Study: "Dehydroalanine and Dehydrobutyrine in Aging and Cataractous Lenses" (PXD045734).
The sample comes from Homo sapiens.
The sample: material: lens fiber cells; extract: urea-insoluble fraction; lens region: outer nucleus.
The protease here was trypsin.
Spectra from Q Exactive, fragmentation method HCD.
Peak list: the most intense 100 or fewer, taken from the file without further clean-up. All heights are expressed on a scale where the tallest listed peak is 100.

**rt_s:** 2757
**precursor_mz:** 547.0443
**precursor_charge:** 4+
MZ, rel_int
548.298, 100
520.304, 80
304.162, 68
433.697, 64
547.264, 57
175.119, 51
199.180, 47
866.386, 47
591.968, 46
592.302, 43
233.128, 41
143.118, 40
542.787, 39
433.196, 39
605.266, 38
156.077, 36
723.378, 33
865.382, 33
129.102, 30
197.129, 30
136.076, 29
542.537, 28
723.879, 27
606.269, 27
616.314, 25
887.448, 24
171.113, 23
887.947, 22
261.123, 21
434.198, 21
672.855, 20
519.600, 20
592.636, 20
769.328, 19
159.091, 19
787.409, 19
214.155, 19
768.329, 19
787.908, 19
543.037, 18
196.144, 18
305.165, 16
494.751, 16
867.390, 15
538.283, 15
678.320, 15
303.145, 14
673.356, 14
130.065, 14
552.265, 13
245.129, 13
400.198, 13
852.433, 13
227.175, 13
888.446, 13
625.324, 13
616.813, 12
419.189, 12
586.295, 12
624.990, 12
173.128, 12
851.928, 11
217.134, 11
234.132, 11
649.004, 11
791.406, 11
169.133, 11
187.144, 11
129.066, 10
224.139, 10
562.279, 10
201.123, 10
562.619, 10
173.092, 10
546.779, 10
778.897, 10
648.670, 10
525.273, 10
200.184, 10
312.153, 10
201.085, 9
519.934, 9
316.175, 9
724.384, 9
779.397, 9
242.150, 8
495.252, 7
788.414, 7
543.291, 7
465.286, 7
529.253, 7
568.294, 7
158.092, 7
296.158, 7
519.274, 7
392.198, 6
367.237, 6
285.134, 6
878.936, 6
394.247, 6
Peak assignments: 175.119 [y1 +R], 316.175 [y4++ +RYH], 494.751 [y7++ +ELD], 552.265 [y8++ +N(+0.98)], 616.314 [y9++ +K], 672.855 [y10++ +L], 723.378 [y11++ +T], 787.409 [y12++ +Q], 525.273 [y12+++], 851.928 [y13++ +Q(+0.98)], 568.294 [y13+++], 887.448 [y14++ +A], 591.968 [y14+++], 624.990 [y15+++ +V], 648.670 [y16+++ +A], 242.150 [b2 +QL], 158.092 [y1-NH3], 778.897 [y12-NH3++], 878.936 [y14-NH3++], 224.139 [b2-H2O], 296.158 [b3-NH3], 394.247 [b4-H2O], 465.286 [b5-H2O], 214.155 [a2], 542.537 [precursor-H2O++++], 542.787 [precursor-NH3++++], 136.076 [imm(Y)], 495.252 [y7++ 13C], 543.037 [precursor-NH3++++ 13C], 543.291 [precursor-NH3++++ 13C2], 592.302 [y14+++ 13C], 592.636 [y14+++ 13C2], 616.813 [y9++ 13C], 625.324 [y15+++ 13C], 649.004 [y16+++ 13C], 673.356 [y10++ 13C], 723.879 [y11++ 13C], 724.384 [y11++ 13C2], 779.397 [y12-NH3++ 13C], 787.908 [y12++ 13C], 788.414 [y12++ 13C2], 852.433 [y13++ 13C], 887.947 [y14++ 13C], 888.446 [y14++ 13C2]
Possible peptides: {"QLAVAQ(+0.98)QTLKN(+0.98)ELDRYHR": "fairly confident"}
Modified residues: deamidation on Q6 and deamidation on N11 | Calculated mass: 2184.1287 Da | Precursor error: +8.8 ppm | Share of listed intensity explained: 37% | Cleavages seen: 12 of 17 | From protein: Filensin (BFSP1, Q12934) | Residues: 294-311 | Protein's organism: Homo sapiens | Residues whose order the peaks leave open: Q1-L2, E12-D14, R15-H17